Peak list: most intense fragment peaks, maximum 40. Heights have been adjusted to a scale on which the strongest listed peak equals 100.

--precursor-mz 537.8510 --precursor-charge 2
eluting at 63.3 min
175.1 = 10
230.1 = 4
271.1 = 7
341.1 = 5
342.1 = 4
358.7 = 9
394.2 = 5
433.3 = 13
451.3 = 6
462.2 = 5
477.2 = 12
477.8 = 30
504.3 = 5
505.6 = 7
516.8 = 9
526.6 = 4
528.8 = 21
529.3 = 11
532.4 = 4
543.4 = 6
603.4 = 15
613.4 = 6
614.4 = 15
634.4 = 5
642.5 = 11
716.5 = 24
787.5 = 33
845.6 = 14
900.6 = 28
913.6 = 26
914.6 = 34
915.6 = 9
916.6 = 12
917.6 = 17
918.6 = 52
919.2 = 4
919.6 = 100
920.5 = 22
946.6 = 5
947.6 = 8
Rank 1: [TMTpro]-QVALALR (almost certain)
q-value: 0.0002; From protein: 5-methyltetrahydropteroyltriglutamate--homocysteine methyltransferase (metE, A0ABY3WUU0); Residues: 591-597; Stretches of unproven order: none
Fragment annotation: y1 = 175.1, y2-NH3 = 271.1, b1 = 433.3, a2 = 504.3, prec-H2O²⁺ = 528.8, b2 = 532.4, y5 = 543.4, b3 = 603.4, y6 = 642.5, b4 = 716.5, b5 = 787.5, b6 = 900.6

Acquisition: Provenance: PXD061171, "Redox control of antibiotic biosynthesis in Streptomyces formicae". organism=Streptomyces formicae. Proteins were subjected to digestion with trypsin. Measured on Orbitrap Eclipse (CID). Low-resolution MS/MS; allow 0.5 m/z on fragment masses.